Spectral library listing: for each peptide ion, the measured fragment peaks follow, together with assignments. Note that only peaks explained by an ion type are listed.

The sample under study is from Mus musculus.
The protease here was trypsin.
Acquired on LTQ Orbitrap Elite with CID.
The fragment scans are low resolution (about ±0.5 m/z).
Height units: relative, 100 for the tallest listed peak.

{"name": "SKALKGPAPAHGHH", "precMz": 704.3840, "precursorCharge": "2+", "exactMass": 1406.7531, "mass": [880.48, 626.94, 696.29, 695.38, 528.35, 400.33, 596.88, 1252.75, 823.44, 655.26, 1058.65], "ab": [100, 81, 57, 45, 33, 20, 20, 17, 14, 14, 12], "assignment": ["y9", "b13 2+", "p-NH3 2+", "p-H2O 2+", "b5", "b4", "y12 2+", "b13", "y8", "y6", "b11"]}
Estimated confidence: 0.99

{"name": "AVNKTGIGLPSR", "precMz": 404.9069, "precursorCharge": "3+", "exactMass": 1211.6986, "mass": [522.06, 359.25, 428.03, 396.24, 514.35, 143.07, 171.05, 342.98, 371.33, 529.36, 180.12, 464.75, 684.41], "ab": [100, 42, 34, 20, 18, 13, 13, 11, 10, 9, 8, 6, 6], "assignment": ["y10 2+", "y3", "b9 2+", "b4-NH3", "b5", "a2 or b3 2+", "b2", "b7 2+", "b8 2+", "y5", "y3 2+", "y9 2+", "b7"]}
Estimated confidence: 0.99